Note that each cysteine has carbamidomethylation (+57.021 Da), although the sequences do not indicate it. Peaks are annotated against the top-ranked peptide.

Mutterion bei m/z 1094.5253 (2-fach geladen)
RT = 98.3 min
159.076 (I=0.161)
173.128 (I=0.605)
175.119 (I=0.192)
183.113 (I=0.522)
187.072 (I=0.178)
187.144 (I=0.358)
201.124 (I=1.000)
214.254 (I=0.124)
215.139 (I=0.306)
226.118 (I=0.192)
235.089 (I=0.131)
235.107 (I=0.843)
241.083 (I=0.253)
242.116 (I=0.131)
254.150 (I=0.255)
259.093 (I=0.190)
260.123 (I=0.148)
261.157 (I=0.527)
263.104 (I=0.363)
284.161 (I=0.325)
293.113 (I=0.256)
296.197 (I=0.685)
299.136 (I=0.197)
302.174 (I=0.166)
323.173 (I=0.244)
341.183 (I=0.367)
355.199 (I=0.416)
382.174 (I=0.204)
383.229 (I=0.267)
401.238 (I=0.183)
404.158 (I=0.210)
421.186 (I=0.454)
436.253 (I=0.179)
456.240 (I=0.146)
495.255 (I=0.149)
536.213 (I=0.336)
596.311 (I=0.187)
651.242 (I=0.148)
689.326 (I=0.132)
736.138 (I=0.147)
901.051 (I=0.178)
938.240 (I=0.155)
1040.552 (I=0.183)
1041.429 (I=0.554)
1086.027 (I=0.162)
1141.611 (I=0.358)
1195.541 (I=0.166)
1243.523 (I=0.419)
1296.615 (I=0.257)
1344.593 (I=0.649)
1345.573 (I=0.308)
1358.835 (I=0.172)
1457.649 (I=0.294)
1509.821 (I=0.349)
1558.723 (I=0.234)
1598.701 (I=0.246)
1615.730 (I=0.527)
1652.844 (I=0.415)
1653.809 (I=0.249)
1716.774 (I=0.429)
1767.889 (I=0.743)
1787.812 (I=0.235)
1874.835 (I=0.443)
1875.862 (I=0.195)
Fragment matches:
- y2, 261.16
- y3, 421.19
- y4, 536.21
- y9, 1041.43
- y11, 1243.52
- y12, 1344.59
- y13, 1457.65
- y14, 1558.72
- y15, 1615.73
- y16, 1716.77
- y17, 1787.81
- y18, 1874.84
- b2, 201.12
- b4, 401.24
- b17, 1652.84
- b18, 1767.89
- y3-NH3, 404.16
- y15-NH3, 1598.70
- b2-H2O, 183.11
- b3-H2O, 296.20
- b4-H2O, 383.23
- a2, 173.13
- prec-NH3++, 1086.03
- int. SA, 159.08
- int. TL-CO, 187.14
- int. TL, 215.14
- int. SAT-H2O, 242.12
- int. SAT, 260.12
First choice: VTLSATGTITTTPATVDDCNK + a sodium ion in place of a proton (+21.982 Da) (site open) (confidence 90%)
Observed mass: 2187.036 Da

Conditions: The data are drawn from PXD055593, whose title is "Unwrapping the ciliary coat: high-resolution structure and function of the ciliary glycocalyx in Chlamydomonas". The specimen is from Chlamydomonas reinhardtii. Experimental condition: strain: M32; genotype: wild type; material: isolated cilia. Cleaved with trypsin. Tandem mass spectra were obtained on Q Exactive HF by means of HCD fragmentation.